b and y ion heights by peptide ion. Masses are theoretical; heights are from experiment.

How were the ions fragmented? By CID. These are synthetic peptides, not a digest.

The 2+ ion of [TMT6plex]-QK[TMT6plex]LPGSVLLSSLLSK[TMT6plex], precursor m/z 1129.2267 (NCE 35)
358.229; 2.0 (b_1) | 376.276; 8.0 (y_1) |
463.308; 13.0 (y_2) | 576.392; 11.0 (y_3) |
584.876; 4.0 (b_7(2+)) | 641.418; 6.0 (b_8(2+)) |
689.476; 5.0 (y_4) | 697.960; 9.0 (b_9(2+)) |
715.487; 44.0 (b_2) | 741.476; 4.0 (b_10(2+)) |
776.508; 11.0 (y_5) | 784.992; 4.0 (b_11(2+)) |
828.571; 59.0 (b_3) | 841.534; 5.0 (b_12(2+)) |
863.540; 18.0 (y_6) | 898.076; 8.0 (b_13(2+)) |
925.624; 2.0 (b_4) | 941.593; 3.0 (b_14(2+)) |
950.616; 15.0 (y_14(2+)) | 976.624; 10.0 (y_7) |
982.645; 6.0 (b_5) | 1069.677; 8.0 (b_6) |
1089.708; 13.0 (y_8) | 1168.745; 8.0 (b_7) |
1188.776; 5.0 (y_9) | 1275.808; 4.0 (y_10) |
1281.829; 13.0 (b_8) | 1332.830; 5.0 (y_11) |
1394.914; 18.0 (b_9) | 1429.883; 100.0 (y_12) |
1481.946; 7.0 (b_10) | 1542.967; 19.0 (y_13) |
1568.978; 4.0 (b_11) | 1682.062; 10.0 (b_12) |
1795.146; 15.0 (b_13) | 1882.178; 8.0 (b_14) |
1900.225; 7.0 (y_14)

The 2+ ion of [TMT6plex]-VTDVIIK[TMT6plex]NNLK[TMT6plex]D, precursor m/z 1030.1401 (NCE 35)
329.239; 4.0 (b_1) | 430.286; 3.0 (b_2) |
491.303; 7.0 (y_2) | 545.313; 40.0 (b_3) |
595.369; 2.0 (y_6(2+)) | 604.387; 4.0 (y_3) |
614.407; 3.0 (b_7(2+)) | 644.382; 21.0 (b_4) |
651.911; 4.0 (y_7(2+)) | 671.429; 2.0 (b_8(2+)) |
708.453; 6.0 (y_8(2+)) | 718.430; 7.0 (y_4) |
728.450; 6.0 (b_9(2+)) | 757.466; 50.0 (b_5) |
757.987; 24.0 (y_9(2+)) | 784.992; 3.0 (b_10(2+)) |
815.501; 8.0 (y_10(2+)) | 832.473; 20.0 (y_5) |
866.024; 14.0 (y_11(2+)) | 870.550; 15.0 (b_6) |
963.621; 100.0 (b_11(2+)) | 1189.730; 23.0 (y_6) |
1227.808; 16.0 (b_7) | 1302.815; 20.0 (y_7) |
1341.851; 7.0 (b_8) | 1415.899; 12.0 (y_8) |
1455.894; 7.0 (b_9) | 1514.967; 22.0 (y_9) |
1568.978; 7.0 (b_10) | 1629.994; 4.0 (y_10) |
1731.042; 8.0 (y_11)

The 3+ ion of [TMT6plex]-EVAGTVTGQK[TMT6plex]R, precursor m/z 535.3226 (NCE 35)
175.119; 13.0 (y_1) | 266.692; 6.0 (y_2(2+)) |
330.721; 13.0 (y_3(2+)) | 359.213; 42.0 (b_1) |
409.756; 10.0 (y_5(2+)) | 458.281; 23.0 (b_2) |
459.290; 11.0 (y_6(2+)) | 509.814; 6.0 (y_7(2+)) |
529.318; 84.0 (b_3) | 573.843; 46.0 (y_9(2+)) |
586.340; 16.0 (b_4) | 623.377; 100.0 (y_10(2+)) |
660.435; 3.0 (y_3) | 687.387; 83.0 (b_5) |
715.424; 90.0 (b_10(2+)) | 717.457; 11.0 (y_4) |
786.456; 23.0 (b_6) | 818.505; 10.0 (y_5) |
887.504; 5.0 (b_7) | 917.573; 5.0 (y_6) |
944.525; 3.0 (b_8) | 1018.621; 2.0 (y_7) |
1072.584; 2.0 (b_9) | 1075.642; 4.0 (y_8) |
1146.679; 2.0 (y_9)

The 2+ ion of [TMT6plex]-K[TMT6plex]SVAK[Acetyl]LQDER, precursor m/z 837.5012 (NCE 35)
304.162; 53.0 (y_2) | 419.188; 3.0 (y_3) |
451.241; 1.0 (y_7(2+)) | 507.839; 13.0 (b_5(2+)) |
547.247; 4.0 (y_4) | 564.381; 11.0 (b_6(2+)) |
587.428; 23.0 (b_1) | 628.411; 12.0 (b_7(2+)) |
660.331; 8.0 (y_5) | 674.460; 12.0 (b_2) |
685.924; 35.0 (b_8(2+)) | 750.445; 23.0 (b_9(2+)) |
773.529; 22.0 (b_3) | 830.437; 5.0 (y_6) |
844.566; 9.0 (b_4) | 901.474; 9.0 (y_7) |
1000.542; 6.0 (y_8) | 1014.671; 17.0 (b_5) |
1087.574; 22.0 (y_9) | 1127.755; 11.0 (b_6) |
1255.814; 7.0 (b_7) | 1370.841; 100.0 (b_8) |
1499.883; 15.0 (b_9)

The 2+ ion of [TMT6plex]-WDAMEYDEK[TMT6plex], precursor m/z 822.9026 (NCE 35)
376.276; 24.0 (y_1) | 416.250; 15.0 (b_1) |
505.318; 98.0 (y_2) | 531.276; 93.0 (b_2) |
602.314; 27.0 (b_3) | 620.345; 13.0 (y_3) |
733.354; 22.0 (b_4) | 783.409; 36.0 (y_4) |
862.397; 37.0 (b_5) | 912.451; 22.0 (y_5) |
1025.460; 14.0 (b_6) | 1043.492; 24.0 (y_6) |
1114.529; 80.0 (y_7) | 1140.487; 100.0 (b_7) |
1229.556; 28.0 (y_8) | 1269.530; 16.0 (b_8)

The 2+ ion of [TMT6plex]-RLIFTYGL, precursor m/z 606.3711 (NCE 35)
189.123; 4.2 (y_2) | 352.187; 9.7 (y_3) |
380.258; 6.9 (b_4(2+)) | 386.271; 8.3 (b_1) |
430.781; 31.9 (b_5(2+)) | 453.234; 1.4 (y_4) |
499.355; 11.1 (b_2) | 512.313; 73.6 (b_6(2+)) |
540.824; 100.0 (b_7(2+)) | 600.303; 1.4 (y_5) |
612.439; 6.9 (b_3) | 759.508; 15.3 (b_4) |
826.471; 5.6 (y_7) | 860.556; 19.4 (b_5) |
1023.619; 15.3 (b_6) | 1080.640; 8.3 (b_7)

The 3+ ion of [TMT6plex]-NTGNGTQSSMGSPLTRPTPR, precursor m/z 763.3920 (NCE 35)
272.172; 8.7 (y_2) | 344.213; 30.4 (b_1) |
445.261; 21.7 (b_2) | 469.283; 13.0 (y_8(2+)) |
470.272; 60.9 (y_4) | 502.282; 21.7 (b_3) |
512.799; 17.4 (y_9(2+)) | 541.309; 13.0 (y_10(2+)) |
606.830; 13.0 (y_11(2+)) | 616.325; 43.5 (b_4) |
650.346; 21.7 (y_12(2+)) | 673.347; 34.8 (b_5) |
693.862; 21.7 (y_13(2+)) | 727.421; 13.0 (y_6) |
774.394; 39.1 (b_6) | 808.415; 13.0 (y_15(2+)) |
836.925; 30.4 (y_16(2+)) | 893.947; 8.7 (y_17(2+)) |
902.453; 56.5 (b_7) | 909.952; 78.3 (b_16(2+)) |
922.458; 73.9 (y_18(2+)) | 937.558; 13.0 (y_8) |
958.478; 4.3 (b_17(2+)) | 972.981; 100.0 (y_19(2+)) |
989.485; 21.7 (b_8) | 1009.002; 26.1 (b_18(2+)) |
1024.590; 4.3 (y_9) | 1057.529; 60.9 (b_19(2+)) |
1076.517; 21.7 (b_9) | 1081.611; 13.0 (y_10) |
1207.557; 8.7 (b_10) | 1264.579; 13.0 (b_11) |
1351.611; 34.8 (b_12)

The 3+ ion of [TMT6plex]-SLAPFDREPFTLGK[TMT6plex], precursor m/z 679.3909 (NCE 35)
217.152; 2.0 (y_2(2+)) | 317.202; 11.0 (b_1) |
376.276; 9.0 (y_1) | 430.286; 22.0 (b_2) |
433.297; 32.0 (y_2) | 446.279; 4.0 (y_6(2+)) |
501.323; 49.0 (b_3) | 508.790; 34.0 (b_7(2+)) |
546.381; 21.0 (y_3) | 573.311; 31.0 (b_8(2+)) |
588.851; 100.0 (y_8(2+)) | 621.838; 2.0 (b_9(2+)) |
646.364; 4.0 (y_9(2+)) | 647.429; 22.0 (y_4) |
695.372; 5.0 (b_10(2+)) | 719.898; 2.0 (y_10(2+)) |
745.445; 11.0 (b_5) | 768.425; 33.0 (y_11(2+)) |
794.497; 8.0 (y_5) | 802.438; 9.0 (b_12(2+)) |
803.943; 17.0 (y_12(2+)) | 830.948; 6.0 (b_13(2+)) |
860.472; 74.0 (b_6) | 891.550; 48.0 (y_6) |
1020.593; 12.0 (y_7) | 1145.615; 2.0 (b_8) |
1176.694; 2.0 (y_8)